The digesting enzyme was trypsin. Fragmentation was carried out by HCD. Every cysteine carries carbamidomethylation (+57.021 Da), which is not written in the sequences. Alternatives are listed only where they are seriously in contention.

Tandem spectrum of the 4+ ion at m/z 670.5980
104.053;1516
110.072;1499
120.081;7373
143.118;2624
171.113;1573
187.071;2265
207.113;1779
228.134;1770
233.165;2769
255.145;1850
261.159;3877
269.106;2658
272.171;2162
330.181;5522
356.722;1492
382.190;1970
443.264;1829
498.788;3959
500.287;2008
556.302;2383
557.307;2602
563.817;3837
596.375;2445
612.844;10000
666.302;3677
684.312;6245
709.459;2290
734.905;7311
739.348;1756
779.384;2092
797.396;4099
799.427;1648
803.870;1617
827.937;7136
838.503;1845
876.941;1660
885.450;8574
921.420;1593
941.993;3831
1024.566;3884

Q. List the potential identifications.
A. MHLSNTLLDGEMIIDRVNGQAVPR (high)

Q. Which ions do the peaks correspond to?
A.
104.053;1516 immonium M
110.072;1499 immonium H
120.081;7373 unassigned
143.118;2624 internal-AV-CO
171.113;1573 internal-AV
187.071;2265 internal-GE
207.113;1779 unassigned
228.134;1770 unassigned
233.165;2769 unassigned
255.145;1850 y2-NH3
261.159;3877 unassigned
269.106;2658 b2
272.171;2162 y2
330.181;5522 unassigned
356.722;1492 unassigned
382.190;1970 b3
443.264;1829 unassigned
498.788;3959 y9²⁺
500.287;2008 unassigned
556.302;2383 y10²⁺
557.307;2602 unassigned
563.817;3837 unassigned
596.375;2445 unassigned
612.844;10000 y11²⁺
666.302;3677 b6-H2O
684.312;6245 b6
709.459;2290 unassigned
734.905;7311 y13²⁺
739.348;1756 unassigned
779.384;2092 b7-H2O
797.396;4099 b7
799.427;1648 y14²⁺
803.870;1617 unassigned
827.937;7136 y15²⁺
838.503;1845 unassigned
876.941;1660 y16-NH3²⁺
885.450;8574 y16²⁺
921.420;1593 unassigned
941.993;3831 y17²⁺
1024.566;3884 unassigned

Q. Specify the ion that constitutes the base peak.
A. m/z 612.844: y11²⁺, the last 11 residues (IDRVNGQAVPR), charge 2+.